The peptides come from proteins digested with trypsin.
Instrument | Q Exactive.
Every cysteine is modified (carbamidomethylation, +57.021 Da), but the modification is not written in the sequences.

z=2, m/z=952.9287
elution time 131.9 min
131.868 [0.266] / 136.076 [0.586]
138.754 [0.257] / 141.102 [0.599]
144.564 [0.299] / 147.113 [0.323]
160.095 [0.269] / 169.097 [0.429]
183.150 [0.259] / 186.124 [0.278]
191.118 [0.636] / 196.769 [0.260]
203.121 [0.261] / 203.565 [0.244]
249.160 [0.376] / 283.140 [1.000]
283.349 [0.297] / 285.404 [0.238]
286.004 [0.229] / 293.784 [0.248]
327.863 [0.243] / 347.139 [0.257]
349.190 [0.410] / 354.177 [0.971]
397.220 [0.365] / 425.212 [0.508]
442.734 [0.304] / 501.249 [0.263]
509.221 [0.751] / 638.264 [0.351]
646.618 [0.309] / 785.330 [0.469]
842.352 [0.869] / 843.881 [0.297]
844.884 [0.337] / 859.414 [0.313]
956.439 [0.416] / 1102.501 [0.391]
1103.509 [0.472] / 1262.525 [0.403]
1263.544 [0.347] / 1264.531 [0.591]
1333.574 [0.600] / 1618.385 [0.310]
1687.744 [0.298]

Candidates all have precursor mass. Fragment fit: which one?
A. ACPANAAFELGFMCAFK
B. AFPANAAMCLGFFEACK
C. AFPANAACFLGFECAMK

C

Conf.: 99%
Annotation: 283.140: internal-PAN, 354.177: internal-PANA, 842.352: y7, 509.221: y4, 191.118: a2, 1333.574: y11, 425.212: internal-PANAA, 1103.509: b11-NH3, 785.330: y6, 349.190: y3, 1262.525: y10, 1102.501: y9, 638.264: y5, 147.113: y1, 843.881: y15++, 501.249: b5